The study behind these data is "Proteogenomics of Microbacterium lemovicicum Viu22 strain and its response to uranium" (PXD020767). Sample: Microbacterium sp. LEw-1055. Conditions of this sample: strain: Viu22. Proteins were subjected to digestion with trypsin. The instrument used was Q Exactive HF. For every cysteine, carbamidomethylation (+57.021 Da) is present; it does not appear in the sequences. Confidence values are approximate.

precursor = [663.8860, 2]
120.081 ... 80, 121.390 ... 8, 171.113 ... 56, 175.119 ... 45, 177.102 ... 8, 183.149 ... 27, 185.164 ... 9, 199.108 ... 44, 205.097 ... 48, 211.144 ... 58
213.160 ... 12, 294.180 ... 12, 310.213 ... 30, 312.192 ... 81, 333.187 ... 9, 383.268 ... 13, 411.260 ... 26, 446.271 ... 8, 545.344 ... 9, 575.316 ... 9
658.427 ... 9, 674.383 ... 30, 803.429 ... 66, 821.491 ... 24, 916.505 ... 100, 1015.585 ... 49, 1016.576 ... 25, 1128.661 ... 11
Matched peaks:
175.119 y1 +R
575.316 y5
674.383 y6 +V
803.429 y7 +E
916.505 y8 +L
1015.585 y9 +V
1128.661 y10 +L
199.108 b2 +TP
312.192 b3 +L
411.260 b4 +V
294.180 b3-H2O
171.113 a2
383.268 a4
183.149 internal PL-CO
185.164 internal LV-CO
211.144 internal PL
213.160 internal LV
310.213 internal PLV
Best candidate: TPLVLEVVATER - near certain, 99%
Chemical formula: C59H103N15O19
Theoretical neutral mass: 1325.7555 Da
Precursor mass error: +1.5 ppm
Matched intensity: 75%
Observed mass: 1325.757 Da
Stretches of unproven order: T1-P2, V8-E11
Probably co-isolated: FGADDYLVLSAR (2+, m/z 663.84): b2 205.097, y3 333.187, y4 446.271, y5 545.344, y6 658.427, y7 821.491